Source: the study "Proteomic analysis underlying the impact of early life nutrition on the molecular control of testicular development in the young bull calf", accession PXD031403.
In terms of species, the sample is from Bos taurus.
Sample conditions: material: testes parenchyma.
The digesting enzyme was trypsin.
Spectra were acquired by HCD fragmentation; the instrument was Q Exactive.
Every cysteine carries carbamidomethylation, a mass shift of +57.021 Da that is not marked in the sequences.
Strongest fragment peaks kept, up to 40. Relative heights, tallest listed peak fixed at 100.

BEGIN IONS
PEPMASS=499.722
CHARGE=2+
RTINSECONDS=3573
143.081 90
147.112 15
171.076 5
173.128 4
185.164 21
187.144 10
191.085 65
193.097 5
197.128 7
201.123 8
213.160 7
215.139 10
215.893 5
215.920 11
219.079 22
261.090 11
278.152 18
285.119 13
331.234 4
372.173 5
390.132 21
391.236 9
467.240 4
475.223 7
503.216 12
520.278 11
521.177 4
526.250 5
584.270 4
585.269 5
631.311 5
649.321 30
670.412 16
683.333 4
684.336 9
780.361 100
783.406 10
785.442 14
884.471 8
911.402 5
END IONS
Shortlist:
#1 SMMEEIMK - 99%
Modifications: none
Elemental formula: C40H71N9O14S3
Theoretical neutral mass: 997.4283 Da
Explained intensity: 53%
Bonds covered: 7 of 7
Source protein: Fibrinogen gamma-B chain (FGG, P12799)
Residues: 112-119
Observed mass: 997.429 Da
Peaks accounted for:
mz,ion
147.112,y1+
191.085,a2+
219.079,b2+
261.090,ME internal
278.152,y2+
372.173,EEI internal
390.132,MEE internal
391.236,y3+
503.216,MEEI internal
520.278,y4+
631.311,y5-H2O+
649.321,y5+
780.361,y6+
911.402,y7+